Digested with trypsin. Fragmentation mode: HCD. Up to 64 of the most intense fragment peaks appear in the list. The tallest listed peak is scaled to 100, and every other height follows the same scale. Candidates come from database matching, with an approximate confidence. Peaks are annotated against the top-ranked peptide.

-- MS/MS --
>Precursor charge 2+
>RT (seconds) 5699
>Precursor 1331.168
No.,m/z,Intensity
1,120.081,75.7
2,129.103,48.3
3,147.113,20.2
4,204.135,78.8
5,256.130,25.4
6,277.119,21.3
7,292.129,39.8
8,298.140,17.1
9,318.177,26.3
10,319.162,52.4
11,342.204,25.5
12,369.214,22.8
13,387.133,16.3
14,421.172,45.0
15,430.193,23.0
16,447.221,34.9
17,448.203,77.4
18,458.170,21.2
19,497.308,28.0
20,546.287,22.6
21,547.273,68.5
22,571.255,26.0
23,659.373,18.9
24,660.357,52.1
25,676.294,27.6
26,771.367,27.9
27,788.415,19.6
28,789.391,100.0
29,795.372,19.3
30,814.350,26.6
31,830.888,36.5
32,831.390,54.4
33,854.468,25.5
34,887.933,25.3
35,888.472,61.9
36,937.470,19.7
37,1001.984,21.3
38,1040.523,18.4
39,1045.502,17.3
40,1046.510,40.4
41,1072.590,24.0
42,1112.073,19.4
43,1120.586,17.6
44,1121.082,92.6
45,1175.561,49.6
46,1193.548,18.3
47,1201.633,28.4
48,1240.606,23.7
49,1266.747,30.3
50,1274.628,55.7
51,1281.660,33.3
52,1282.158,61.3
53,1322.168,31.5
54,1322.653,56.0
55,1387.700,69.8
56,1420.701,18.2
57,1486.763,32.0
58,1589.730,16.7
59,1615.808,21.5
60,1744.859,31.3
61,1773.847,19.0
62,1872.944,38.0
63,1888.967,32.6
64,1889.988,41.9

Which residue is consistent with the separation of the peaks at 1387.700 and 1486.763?
Measured gap 99.063 versus residue mass 99.068: a match to valine (V).

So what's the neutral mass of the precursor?
With 1.00728 as the proton mass, (m/z − 1.00728) × 2 = 2660.321 Da.

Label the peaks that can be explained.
[(147.113, "y1 +K"), (204.135, "y2 +G"), (319.162, "y3 +N[Deamidated]"), (448.203, "y4 +E"), (547.273, "y5 +V"), (660.357, "y6 +L"), (888.472, "y8 +VE"), (1072.590, "y10 +AI"), (1201.633, "y11 +E"), (1387.700, "y13 +GE"), (1486.763, "y14 +V"), (1615.808, "y15 +E"), (1744.859, "y16 +E"), (1121.082, "y21++"), (292.129, "b3 +SGF"), (421.172, "b4 +E"), (676.294, "b7 +PAS"), (1046.510, "b10 +LKE"), (1175.561, "b11 +E"), (1274.628, "b12 +V"), (1589.730, "b15 +GEE"), (795.372, "b15++"), (830.888, "b16++ +A"), (1773.847, "b17 +I"), (1872.944, "b18 +V"), (129.103, "y1-H2O"), (430.193, "y4-H2O"), (1112.073, "y21-H2O++"), (571.255, "b6-H2O"), (771.367, "b8-H2O"), (1322.168, "parent-H2O++"), (1322.653, "parent-NH3++"), (256.130, "int. PAS"), (277.119, "int. FE"), (298.140, "int. EPA"), (342.204, "int. IVE"), (369.214, "int. PASL"), (497.308, "int. PASLK"), (120.081, "F immonium"), (831.390, "b16++ isotope")]

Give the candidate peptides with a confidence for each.
SGFEPASLKEEVGEEAIVELVEN[Deamidated]GK [very high]